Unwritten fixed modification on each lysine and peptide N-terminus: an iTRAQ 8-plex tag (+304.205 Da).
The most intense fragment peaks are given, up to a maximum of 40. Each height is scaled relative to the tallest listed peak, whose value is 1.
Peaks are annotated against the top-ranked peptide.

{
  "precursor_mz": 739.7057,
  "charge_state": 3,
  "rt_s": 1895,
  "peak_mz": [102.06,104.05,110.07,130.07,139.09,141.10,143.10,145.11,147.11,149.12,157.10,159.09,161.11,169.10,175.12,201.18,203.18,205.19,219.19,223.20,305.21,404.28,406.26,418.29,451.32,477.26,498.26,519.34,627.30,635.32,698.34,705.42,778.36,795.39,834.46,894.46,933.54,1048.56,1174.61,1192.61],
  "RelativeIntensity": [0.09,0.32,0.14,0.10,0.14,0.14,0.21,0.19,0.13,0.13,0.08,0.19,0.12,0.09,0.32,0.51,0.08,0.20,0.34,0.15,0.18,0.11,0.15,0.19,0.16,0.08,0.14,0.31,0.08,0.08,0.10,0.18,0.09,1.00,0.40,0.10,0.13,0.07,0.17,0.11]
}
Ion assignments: {"102.06": "E immonium", "104.05": "M immonium", "110.07": "H immonium", "141.10": "internal PA-CO", "159.09": "W immonium", "169.10": "internal PA", "175.12": "y1", "305.21": "intact tag", "406.26": "b1", "498.26": "y3", "519.34": "b2", "627.30": "y4", "698.34": "y5", "705.42": "b3", "778.36": "y6-NH3", "795.39": "y6", "834.46": "b4", "894.46": "y7", "933.54": "b5", "1048.56": "b6", "1174.61": "b8-H2O", "1192.61": "b8"}
ID: TLWEVDGSMVPAEWHR
Confidence in the match: high
Alternatives: none in contention
Modifications: only the fixed ones
Molecular formula: C93[13C]7H149N26[15N]O28S
Calculated monoisotopic mass: 2216.0991 Da
Mass error: -1.7 ppm
Explained intensity: 60%
Protein's organism: Acanthochromis polyacanthus
Precursor neutral mass: 2216.095 Da

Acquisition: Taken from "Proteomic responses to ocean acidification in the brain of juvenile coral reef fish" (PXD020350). organism=Acanthochromis polyacanthus. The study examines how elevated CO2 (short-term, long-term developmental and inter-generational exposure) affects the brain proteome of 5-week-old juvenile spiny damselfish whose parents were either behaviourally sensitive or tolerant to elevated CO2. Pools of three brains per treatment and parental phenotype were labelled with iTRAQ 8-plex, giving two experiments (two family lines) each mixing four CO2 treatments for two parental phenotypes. Recorded for this sample: material: whole brain; time: juvenile, 5 weeks old; extract: protein, tryptic peptides, SCX fractionated; mixed channels: control and elevated CO2 (short-term, long-term, inter-generational) for sensitive and tolerant parental phenotypes. Digest: trypsin. Analysis was carried out on Q Exactive HF.